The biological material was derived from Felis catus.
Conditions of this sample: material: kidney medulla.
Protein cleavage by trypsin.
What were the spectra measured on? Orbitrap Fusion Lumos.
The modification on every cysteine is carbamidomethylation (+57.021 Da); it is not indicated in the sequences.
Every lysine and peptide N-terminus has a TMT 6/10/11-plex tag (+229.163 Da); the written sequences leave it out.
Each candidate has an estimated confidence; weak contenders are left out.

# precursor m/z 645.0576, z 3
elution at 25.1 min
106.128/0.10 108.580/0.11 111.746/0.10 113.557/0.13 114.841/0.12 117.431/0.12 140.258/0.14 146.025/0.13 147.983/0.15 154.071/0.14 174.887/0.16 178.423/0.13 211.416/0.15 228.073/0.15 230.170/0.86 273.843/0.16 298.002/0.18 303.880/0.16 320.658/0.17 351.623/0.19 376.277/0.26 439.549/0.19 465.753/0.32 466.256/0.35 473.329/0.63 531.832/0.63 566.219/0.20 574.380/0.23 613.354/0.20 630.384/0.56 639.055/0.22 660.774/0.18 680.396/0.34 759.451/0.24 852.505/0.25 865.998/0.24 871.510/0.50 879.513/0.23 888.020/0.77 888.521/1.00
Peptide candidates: {"SVSTTKPAETPK": "90%"}
PTMs: only the fixed ones
Error: +0.5 ppm
Explained intensity: 35%
Cleavages seen: 5 of 11
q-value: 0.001
Taxon: Felis catus
Assigned peaks: 230.170 -> whole tag, 473.329 -> y2, 531.832 -> b6^2, 871.510 -> y6, 680.396 -> b9^2, 376.277 -> y1, 759.451 -> y10^2, 574.380 -> y3, 639.055 -> precursor-H2O^3